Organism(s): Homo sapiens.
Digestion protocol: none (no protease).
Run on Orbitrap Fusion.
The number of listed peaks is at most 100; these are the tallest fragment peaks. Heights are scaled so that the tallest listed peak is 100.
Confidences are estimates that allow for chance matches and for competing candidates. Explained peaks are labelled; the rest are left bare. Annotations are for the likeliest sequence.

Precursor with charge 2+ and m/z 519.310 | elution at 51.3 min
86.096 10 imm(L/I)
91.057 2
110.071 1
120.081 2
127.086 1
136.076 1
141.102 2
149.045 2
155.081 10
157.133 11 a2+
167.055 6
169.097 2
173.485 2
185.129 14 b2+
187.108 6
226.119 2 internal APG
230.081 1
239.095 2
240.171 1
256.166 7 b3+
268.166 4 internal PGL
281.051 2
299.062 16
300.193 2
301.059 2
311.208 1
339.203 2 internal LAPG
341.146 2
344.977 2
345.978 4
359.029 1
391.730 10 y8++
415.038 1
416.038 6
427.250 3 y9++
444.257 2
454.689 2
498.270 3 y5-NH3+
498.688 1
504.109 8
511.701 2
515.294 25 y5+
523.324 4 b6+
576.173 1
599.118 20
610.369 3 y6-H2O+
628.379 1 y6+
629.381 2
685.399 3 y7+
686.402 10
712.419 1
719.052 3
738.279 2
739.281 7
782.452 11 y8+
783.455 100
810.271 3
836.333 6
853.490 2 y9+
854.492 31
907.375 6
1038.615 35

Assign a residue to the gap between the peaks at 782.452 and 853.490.
That is a gap of 71.038, so it matches alanine (A) (residue mass 71.037).

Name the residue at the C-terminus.
Alanine (A).

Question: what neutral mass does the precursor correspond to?
By the relation M = (m/z − 1.00728) × 2, M is 1036.605 Da.

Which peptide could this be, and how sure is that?
ALAPGLPTARA (prob. 99%)

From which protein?
Neudesin (NENF, Q9UMX5), residues 21 to 31.

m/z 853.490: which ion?
It is y9+ at m/z 853.490: the last 9 residues (APGLPTARA), charge 1+.

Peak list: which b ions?
b2, b3 and b6.

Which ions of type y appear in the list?
y5, y6, y7, y8 and y9.